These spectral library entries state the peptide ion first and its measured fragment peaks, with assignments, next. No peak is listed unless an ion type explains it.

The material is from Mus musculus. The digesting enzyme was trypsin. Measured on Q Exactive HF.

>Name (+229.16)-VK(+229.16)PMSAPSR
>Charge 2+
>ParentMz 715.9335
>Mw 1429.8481
[112.088, 52] [imm R-NH3]
[158.093, 50] [y1-NH3]
[175.119, 214] [y1]
[230.170, 999] [tag ion]
[245.124, 45] [y2-NH3]
[301.244, 127] [a1]
[329.239, 126] [b1]
[342.177, 139] [y3-NH3]
[359.203, 88] [y3]
[430.242, 56] [y4]
[457.797, 40] [b4 2+]
[501.315, 96] [b5 2+]
[517.274, 31] [y5]
[536.835, 55] [b6 2+]
[537.336, 57] [b6 2+ isotope]
[658.503, 63] [a2]
[686.497, 161] [b2]
[706.927, 36] [precursor-H2O 2+]
[707.422, 97] [precursor-NH3 2+]
[728.341, 34] [y7-NH3]
[745.367, 165] [y7]
[973.631, 44] [a5]
[1001.621, 60] [b5]
[1044.668, 45] [a6]
[1072.665, 48] [b6]
[1085.603, 34] [y8-NH3]
[1102.625, 72] [y8]
Est. probability: 99%

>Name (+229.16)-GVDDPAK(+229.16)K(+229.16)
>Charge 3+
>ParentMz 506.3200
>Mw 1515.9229
[230.171, 999] [tag ion]
[259.197, 33] [a1]
[287.192, 155] [b1]
[358.265, 103] [a2]
[376.276, 428] [y1]
[386.260, 69] [b2]
[451.316, 692] [y4 2+]
[501.288, 267] [b3]
[508.829, 44] [y5 2+]
[526.356, 52] [internal-PAK(+229.16)]
[616.315, 722] [b4]
[901.623, 43] [y4]
Est. probability: 90%

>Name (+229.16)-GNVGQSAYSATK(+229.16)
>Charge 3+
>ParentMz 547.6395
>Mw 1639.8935
[101.071, 145] [imm Q]
[136.076, 999] [imm Y]
[159.076, 59] [internal-SA]
[186.087, 34] [internal-GQ]
[230.171, 879] [tag ion]
[287.192, 111] [b1]
[373.240, 84] [a2]
[376.276, 587] [y1]
[401.235, 881] [b2]
[472.309, 273] [a3]
[477.324, 549] [y2]
[500.304, 552] [b3]
[530.350, 68] [y3-H2O]
[557.325, 715] [b4]
[571.305, 365] [y9 2+]
[617.383, 64] [y4-H2O]
[635.394, 480] [y4]
[657.391, 131] [a5]
[685.384, 380] [b5]
[744.421, 97] [a6]
[754.405, 251] [b6-H2O]
[772.411, 265] [b6]
[798.453, 136] [y5]
[815.457, 85] [a7]
[825.448, 34] [b7-H2O]
[843.453, 172] [b7]
Est. probability: 99%